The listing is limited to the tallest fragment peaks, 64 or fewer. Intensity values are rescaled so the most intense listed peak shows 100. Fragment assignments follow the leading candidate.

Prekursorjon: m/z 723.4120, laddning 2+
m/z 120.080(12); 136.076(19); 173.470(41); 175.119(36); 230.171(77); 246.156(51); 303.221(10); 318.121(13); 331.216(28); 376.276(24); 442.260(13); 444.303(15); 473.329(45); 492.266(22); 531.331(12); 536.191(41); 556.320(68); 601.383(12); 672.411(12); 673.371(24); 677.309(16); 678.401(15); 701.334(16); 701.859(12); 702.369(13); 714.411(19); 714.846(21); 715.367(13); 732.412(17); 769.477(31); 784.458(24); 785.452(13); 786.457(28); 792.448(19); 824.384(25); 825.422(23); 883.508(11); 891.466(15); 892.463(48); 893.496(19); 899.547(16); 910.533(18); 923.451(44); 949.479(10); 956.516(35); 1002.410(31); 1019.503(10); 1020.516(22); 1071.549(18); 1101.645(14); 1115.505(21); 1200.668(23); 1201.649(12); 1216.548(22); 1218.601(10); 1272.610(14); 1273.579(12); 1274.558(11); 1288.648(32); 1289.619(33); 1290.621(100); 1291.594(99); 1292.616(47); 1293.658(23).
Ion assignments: [(175.119, "y1 +R"), (246.156, "y2 +A"), (673.371, "b5"), (786.457, "b6 +I"), (899.547, "b7 +L"), (1200.668, "b10 +VSD"), (714.411, "precursor-H2O 2+"), (230.171, "whole tag")]
Ranked matches: {"(+229.16)-DASAVILVSDAR": "probable"}
Chemical formula: C59[13C]4H109N16[15N]O21; Precursor error: +0.4 ppm; Intensity explained: 17%; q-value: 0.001; Neutral mass: 1444.809 Da; Residues the ladder does not order: D1-V5, V8-D10

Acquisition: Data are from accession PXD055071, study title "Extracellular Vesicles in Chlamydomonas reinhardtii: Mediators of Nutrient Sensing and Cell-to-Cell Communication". The sample was prepared from Chlamydomonas reinhardtii. Conditions of this sample: material: extracellular vesicles from culture medium. For digestion, trypsin was used. Fragmentation was carried out by HCD, with Orbitrap Fusion as the instrument.